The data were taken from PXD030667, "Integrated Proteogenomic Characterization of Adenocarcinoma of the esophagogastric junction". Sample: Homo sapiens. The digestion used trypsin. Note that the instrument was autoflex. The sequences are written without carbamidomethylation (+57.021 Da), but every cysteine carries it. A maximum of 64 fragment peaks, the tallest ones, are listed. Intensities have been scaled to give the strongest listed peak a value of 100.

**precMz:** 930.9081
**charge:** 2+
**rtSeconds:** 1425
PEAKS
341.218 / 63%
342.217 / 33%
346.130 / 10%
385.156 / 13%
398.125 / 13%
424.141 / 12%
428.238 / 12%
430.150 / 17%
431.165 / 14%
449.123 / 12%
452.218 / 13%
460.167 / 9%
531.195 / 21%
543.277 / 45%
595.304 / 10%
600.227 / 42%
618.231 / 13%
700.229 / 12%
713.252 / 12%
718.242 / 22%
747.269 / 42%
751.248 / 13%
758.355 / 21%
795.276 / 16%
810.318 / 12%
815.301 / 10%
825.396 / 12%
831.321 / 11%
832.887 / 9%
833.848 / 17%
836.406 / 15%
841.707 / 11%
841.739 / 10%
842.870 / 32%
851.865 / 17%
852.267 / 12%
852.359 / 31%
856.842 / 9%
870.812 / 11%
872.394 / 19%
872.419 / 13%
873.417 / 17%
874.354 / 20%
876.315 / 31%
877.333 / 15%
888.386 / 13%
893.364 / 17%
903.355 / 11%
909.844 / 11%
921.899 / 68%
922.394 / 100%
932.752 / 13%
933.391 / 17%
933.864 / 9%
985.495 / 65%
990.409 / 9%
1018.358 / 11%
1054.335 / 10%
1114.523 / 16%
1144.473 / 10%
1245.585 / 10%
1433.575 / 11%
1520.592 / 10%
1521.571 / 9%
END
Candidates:
#1 SASSDTS(-h2o)EELNSQDSPPK - very low, 20%
#2 SAS(-h2o)SDTSEELNSQDSPPK - very low, 20%
#3 SASS(-h2o)DTSEELNSQDSPPK - very low, 20%
#4 SASSDT(-h2o)SEELNSQDSPPK - very low, 10%
Measured neutral mass: 1859.802 Da
Annotated peaks for the first candidate: 341.218 is y3; 430.150 is b5-18; 531.195 is b6-18; 543.277 is y5; 600.227 is b7-18; 618.231 is b7; 747.269 is b8; 758.355 is y7; 842.870 is y16-18(2+); 851.865 is y16(2+); 872.419 is y8; 876.315 is b9; 921.899 is precursor-18(2+); 922.394 is precursor-17(2+); 985.495 is y9; 1114.523 is y10; 1433.575 is b14; 1520.592 is b15